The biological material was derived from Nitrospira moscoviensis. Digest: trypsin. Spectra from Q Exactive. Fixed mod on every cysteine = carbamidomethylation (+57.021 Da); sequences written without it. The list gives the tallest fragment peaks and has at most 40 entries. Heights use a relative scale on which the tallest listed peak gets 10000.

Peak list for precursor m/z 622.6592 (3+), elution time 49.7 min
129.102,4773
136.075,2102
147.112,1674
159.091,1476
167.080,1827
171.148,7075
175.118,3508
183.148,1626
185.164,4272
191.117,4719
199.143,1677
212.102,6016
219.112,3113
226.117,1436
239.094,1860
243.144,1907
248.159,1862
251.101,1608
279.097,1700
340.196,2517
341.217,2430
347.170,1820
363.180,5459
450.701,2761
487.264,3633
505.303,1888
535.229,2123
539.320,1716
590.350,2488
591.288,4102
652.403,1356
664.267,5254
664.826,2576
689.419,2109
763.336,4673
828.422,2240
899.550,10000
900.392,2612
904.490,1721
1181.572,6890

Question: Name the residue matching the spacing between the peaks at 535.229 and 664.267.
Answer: The gap amounts to 129.038; the matching residue is glutamate (E) at residue mass 129.043.

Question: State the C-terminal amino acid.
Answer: R = arginine.

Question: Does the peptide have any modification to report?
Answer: Negative.

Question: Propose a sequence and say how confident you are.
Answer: VVPNKFPALHVEGDMGR (99%)

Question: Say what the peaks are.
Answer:
a2	171.15
y1	175.12
b2	199.14
internal PNK	340.20
y3	363.18
y8 2+	450.70
internal PNKF	487.26
y5	535.23
y11 2+	591.29
y6	664.27
y12 2+	664.83
y7	763.34
y8	900.39
y11	1181.57

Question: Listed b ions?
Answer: b2.